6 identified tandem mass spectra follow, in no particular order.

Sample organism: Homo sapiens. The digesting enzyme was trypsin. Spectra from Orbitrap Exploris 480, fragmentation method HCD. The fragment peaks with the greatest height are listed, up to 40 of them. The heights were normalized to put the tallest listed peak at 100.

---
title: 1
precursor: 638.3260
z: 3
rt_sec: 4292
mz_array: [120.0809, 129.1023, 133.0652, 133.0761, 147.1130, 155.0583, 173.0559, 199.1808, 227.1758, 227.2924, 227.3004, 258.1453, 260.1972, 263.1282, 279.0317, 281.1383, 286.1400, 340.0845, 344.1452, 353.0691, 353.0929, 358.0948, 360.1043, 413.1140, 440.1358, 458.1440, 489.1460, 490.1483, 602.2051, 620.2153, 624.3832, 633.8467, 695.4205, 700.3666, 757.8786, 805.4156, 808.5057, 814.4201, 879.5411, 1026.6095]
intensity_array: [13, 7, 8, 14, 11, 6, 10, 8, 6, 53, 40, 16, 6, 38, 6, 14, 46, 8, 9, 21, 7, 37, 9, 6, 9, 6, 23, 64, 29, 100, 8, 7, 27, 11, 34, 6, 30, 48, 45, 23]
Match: DGLLDDEEFALANHLIK, probability 0.99
Elemental formula: C85H133N21O29
Neutral mass: 1911.956 Da
Marked peaks:
147.1130: y1 +K
260.1972: y2 +I
624.3832: y5 +NHL
695.4205: y6 +A
808.5057: y7 +L
879.5411: y8 +A
1026.6095: y9 +F
700.3666: y12 2+ +DEE
757.8786: y13 2+ +D
814.4201: y14 2+ +L
173.0559: b2 +DG
286.1400: b3 +L
129.1023: y1-H2O
633.8467: y11-H2O 2+
805.4156: y14-H2O 2+
258.1453: a3
344.1452: internal-LDD
360.1043: internal-DDE
489.1460: internal-DDEE
120.0809: F immonium

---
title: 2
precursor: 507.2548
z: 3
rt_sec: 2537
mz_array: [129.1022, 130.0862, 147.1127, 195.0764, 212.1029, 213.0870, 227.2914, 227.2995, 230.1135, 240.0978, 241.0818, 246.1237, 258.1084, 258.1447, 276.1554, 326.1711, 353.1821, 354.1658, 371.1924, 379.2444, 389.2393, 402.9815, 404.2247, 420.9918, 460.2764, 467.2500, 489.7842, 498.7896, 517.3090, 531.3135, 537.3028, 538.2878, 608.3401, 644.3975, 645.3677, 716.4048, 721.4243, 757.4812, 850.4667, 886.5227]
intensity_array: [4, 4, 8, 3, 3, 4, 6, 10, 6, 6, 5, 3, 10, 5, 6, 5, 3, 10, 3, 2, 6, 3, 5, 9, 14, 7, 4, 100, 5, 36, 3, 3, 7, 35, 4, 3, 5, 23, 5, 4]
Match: SWTAADTAAQITQR, probability 0.90
Elemental formula: C64H102N20O23
Neutral mass: 1518.743 Da
Marked peaks:
404.2247: y3 +TQR
517.3090: y4 +I
645.3677: y5 +Q
716.4048: y6 +A
246.1237: a2
Another precursor seems to contribute: QEILAALEK [z=2] - y1 147.1127, b2 258.1084, y2 276.1554, b3 371.1924, y3 389.2393, y4 460.2764, y5 531.3135, y6 644.3975, y7 757.4812, y8 886.5227

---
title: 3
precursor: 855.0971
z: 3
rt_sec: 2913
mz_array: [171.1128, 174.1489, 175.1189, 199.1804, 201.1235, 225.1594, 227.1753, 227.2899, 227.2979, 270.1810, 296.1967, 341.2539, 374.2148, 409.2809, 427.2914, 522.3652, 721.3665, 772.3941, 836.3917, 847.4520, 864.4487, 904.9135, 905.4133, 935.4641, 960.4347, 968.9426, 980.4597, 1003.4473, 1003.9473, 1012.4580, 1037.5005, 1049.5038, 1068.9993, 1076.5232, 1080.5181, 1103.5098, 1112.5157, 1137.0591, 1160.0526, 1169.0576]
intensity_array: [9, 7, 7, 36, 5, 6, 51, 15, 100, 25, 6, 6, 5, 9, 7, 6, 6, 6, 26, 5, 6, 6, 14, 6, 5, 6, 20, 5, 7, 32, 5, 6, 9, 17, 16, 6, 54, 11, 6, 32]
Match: LLISLSQGNRDESTNVDM(+15.99)SLAQR, probability 0.99
Elemental formula: C104H179N33O40S
Neutral mass: 2562.269 Da
Marked peaks:
175.1189: y1 +R
374.2148: y3 +AQ
721.3665: y6 +M(+15.99)SL
836.3917: y7 +D
935.4641: y8 +V
1049.5038: y9 +N
904.9135: y16 2+
968.9426: y17 2+ +Q
1012.4580: y18 2+ +S
1068.9993: y19 2+ +L
1112.5157: y20 2+ +S
1169.0576: y21 2+ +I
227.1753: b2 +LL
427.2914: b4 +IS
864.4487: b16 2+
772.3941: y7-CH4SO
960.4347: y17-NH3 2+
980.4597: y18-CH4SO 2+
1003.4473: y18-H2O 2+
1003.9473: y18-NH3 2+
1080.5181: y20-CH4SO 2+
1103.5098: y20-H2O 2+
1137.0591: y21-CH4SO 2+
1160.0526: y21-H2O 2+
409.2809: b4-H2O
522.3652: b5-H2O
199.1804: a2
201.1235: internal-IS
905.4133: y16 2+ isotope

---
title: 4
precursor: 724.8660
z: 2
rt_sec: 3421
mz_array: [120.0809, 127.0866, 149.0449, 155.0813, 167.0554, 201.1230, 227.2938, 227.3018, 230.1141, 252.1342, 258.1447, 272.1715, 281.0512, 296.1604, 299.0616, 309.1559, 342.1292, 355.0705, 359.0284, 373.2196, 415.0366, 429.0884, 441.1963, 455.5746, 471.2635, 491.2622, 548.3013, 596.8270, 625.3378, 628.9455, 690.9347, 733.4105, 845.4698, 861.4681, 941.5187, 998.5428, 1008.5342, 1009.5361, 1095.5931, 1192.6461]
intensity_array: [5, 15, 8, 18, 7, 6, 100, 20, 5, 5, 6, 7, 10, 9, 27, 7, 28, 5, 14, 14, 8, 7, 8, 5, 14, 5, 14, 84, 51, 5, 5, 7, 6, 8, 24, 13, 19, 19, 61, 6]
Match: DPEVFQTVSEGLK, probability 0.90
Elemental formula: C64H101N15O23
Neutral mass: 1447.717 Da
Marked peaks:
733.4105: y7
861.4681: y8 +Q
1008.5342: y9 +F
342.1292: b3 +DPE
441.1963: b4 +V
120.0809: F immonium
1009.5361: y9 isotope

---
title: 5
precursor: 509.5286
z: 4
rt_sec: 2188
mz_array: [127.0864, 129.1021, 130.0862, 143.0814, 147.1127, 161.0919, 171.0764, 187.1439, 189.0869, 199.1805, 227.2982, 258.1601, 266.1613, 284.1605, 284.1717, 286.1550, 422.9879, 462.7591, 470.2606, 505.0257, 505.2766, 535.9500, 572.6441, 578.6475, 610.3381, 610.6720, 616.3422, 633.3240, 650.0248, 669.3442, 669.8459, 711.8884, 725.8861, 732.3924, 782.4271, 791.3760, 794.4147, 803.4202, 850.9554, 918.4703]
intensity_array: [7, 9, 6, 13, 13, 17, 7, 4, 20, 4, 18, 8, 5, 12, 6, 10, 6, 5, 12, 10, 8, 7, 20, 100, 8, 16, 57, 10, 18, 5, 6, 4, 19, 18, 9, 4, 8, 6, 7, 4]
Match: STLPDADREREAILAIHK, probability 0.90
Elemental formula: C87H147N27O29
Neutral mass: 2034.085 Da
Marked peaks:
147.1127: y1 +K
284.1717: y2 +H
578.6475: y15 3+
616.3422: y16 3+ +L
650.0248: y17 3+ +T
189.0869: b2 +ST
129.1021: y1-H2O
130.0862: y1-NH3
266.1613: y2-H2O
171.0764: b2-H2O
284.1605: b3-H2O
161.0919: a2
505.0257: p-H2O 4+
505.2766: p-NH3 4+

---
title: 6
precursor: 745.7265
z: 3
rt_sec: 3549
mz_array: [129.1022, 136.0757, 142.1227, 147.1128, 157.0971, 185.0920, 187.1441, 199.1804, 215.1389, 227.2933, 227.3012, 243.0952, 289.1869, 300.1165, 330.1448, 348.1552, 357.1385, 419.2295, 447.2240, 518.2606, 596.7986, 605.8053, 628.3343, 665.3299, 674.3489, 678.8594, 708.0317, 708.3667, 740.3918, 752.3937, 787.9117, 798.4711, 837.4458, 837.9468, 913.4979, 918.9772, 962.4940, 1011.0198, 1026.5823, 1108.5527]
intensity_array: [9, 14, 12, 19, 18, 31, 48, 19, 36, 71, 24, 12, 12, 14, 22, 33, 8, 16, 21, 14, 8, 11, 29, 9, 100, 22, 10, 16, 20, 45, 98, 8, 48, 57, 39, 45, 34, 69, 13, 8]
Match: ITPSYVAFTPEGERLIGDAAK, probability 0.99
Elemental formula: C101H159N25O32
Neutral mass: 2234.158 Da
Marked peaks:
147.1128: y1 +K
289.1869: y3 +AA
628.3343: y12 2+
678.8594: y13 2+ +T
752.3937: y14 2+ +F
787.9117: y15 2+ +A
837.4458: y16 2+ +V
918.9772: y17 2+ +Y
962.4940: y18 2+ +S
1011.0198: y19 2+ +P
674.3489: y19 3+
708.0317: y20 3+ +T
215.1389: b2 +IT
129.1022: y1-H2O
187.1441: a2
157.0971: internal-PS-CO
185.0920: internal-PS
330.1448: internal-PSY-H2O
348.1552: internal-PSY
419.2295: internal-VAFT
447.2240: internal-PSYV
518.2606: internal-PSYVA
665.3299: internal-PSYVAF
136.0757: Y immonium
708.3667: y20 3+ isotope
837.9468: y16 2+ isotope